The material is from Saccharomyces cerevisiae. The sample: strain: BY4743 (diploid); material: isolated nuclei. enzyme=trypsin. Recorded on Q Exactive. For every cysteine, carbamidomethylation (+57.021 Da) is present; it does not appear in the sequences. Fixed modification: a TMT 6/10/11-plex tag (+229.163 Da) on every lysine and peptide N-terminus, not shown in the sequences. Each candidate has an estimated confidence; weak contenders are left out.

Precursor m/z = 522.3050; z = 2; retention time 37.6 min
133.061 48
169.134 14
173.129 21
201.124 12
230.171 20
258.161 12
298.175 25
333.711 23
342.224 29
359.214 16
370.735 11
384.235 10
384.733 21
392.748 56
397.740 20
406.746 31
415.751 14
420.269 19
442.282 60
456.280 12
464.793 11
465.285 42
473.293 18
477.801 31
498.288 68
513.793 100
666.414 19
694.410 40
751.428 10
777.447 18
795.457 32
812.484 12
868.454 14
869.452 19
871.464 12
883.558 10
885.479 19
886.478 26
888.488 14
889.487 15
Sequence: ERPVTVN (0.80)
Neutral mass: 1042.595 Da
Assigned peaks:
y1 +N	133.061
b1 +E	359.214
b5	812.484
b5++	406.746
b6++ +V	456.280
b2-NH3	498.288
b4-NH3	694.410
b5-NH3	795.457
b5-H2O++	397.740
prec-NH3++	513.793
int(PVT)	298.175
cleaved tag	230.171